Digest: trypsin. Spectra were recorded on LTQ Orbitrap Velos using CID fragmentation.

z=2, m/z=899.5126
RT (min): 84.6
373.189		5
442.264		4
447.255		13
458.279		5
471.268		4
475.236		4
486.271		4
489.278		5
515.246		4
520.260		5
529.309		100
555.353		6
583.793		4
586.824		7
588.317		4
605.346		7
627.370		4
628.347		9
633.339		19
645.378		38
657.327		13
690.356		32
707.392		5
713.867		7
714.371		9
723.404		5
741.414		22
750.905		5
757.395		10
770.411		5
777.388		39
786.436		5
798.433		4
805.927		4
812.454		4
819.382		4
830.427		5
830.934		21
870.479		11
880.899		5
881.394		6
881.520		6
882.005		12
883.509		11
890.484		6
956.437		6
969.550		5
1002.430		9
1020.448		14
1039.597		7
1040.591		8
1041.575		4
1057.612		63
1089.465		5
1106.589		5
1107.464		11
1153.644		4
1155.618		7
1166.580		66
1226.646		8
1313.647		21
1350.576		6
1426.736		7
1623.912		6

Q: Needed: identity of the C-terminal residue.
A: That is arginine (R).

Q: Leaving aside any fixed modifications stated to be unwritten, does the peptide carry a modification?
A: No reportable modification.

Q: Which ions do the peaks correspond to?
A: 645.378 is y6 | 1057.612 is y10 | 529.309 is y10^2 | 586.824 is y11^2 +D | 707.392 is y14^2 +GIA | 750.905 is y15^2 +S | 786.436 is y16^2 +A | 442.264 is b5 | 555.353 is b6 +I | 741.414 is b8 +AD | 812.454 is b9 +A | 1153.644 is b12 +VIE | 1623.912 is b17 | 627.370 is y6-H2O | 628.347 is y6-NH3 | 757.395 is y7-NH3 | 870.479 is y8-NH3 | 969.550 is y9-NH3 | 1039.597 is y10-H2O | 1040.591 is y10-NH3 | 1155.618 is y11-NH3 | 1226.646 is y12-NH3 | 723.404 is b8-H2O

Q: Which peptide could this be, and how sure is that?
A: LIASGIADAVIEGGISRR, near certain, 99%

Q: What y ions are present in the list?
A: y6, y10, y11, y14, y15 and y16.

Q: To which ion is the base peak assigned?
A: m/z 529.309 = y10^2; the last 10 residues (AVIEGGISRR), charge 2+.

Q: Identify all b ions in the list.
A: b5, b6, b8, b9, b12 and b17.